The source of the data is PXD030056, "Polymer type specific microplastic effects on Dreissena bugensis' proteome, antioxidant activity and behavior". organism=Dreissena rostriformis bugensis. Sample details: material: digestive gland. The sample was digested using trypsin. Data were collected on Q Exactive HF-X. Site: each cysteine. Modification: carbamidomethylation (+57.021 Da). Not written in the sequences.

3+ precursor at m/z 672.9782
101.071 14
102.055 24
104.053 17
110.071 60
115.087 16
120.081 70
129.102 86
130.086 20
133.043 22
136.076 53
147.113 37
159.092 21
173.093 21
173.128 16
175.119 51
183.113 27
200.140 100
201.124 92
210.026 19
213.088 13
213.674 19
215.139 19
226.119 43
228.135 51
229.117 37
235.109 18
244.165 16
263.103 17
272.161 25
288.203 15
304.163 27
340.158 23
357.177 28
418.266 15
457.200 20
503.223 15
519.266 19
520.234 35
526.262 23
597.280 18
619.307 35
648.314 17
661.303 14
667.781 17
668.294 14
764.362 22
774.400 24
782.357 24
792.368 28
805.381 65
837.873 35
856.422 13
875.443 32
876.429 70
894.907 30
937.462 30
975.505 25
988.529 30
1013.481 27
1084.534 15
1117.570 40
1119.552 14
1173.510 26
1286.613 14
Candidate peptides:
1. VEPQNYLCHAWVSEER | confident
Modified residues: only the fixed ones
Formula: C88H129N25O28S
Calculated monoisotopic mass: 2015.9160 Da
Bonds covered: 11 of 15
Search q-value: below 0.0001
Neutral mass: 2015.913 Da
Order taken from the database: V1-E2, P3-Q4, N5-Y6, S13-E14
Labelled peaks:
- 175.119: y1 +R
- 304.163: y2 +E
- 520.234: y4 +SE
- 619.307: y5 +V
- 805.381: y6 +W
- 876.429: y7 +A
- 1013.481: y8 +H
- 1173.510: y9 +C
- 1286.613: y10 +L
- 782.357: y12++ +NY
- 894.907: y14++ +PQ
- 229.117: b2 +VE
- 837.873: y13-NH3++
- 201.124: a2
- 503.223: internal-PQNY
- 101.071: imm. Q
- 102.055: imm. E
- 110.071: imm. H
- 133.043: imm. C(cam)
- 136.076: imm. Y
- 159.092: imm. W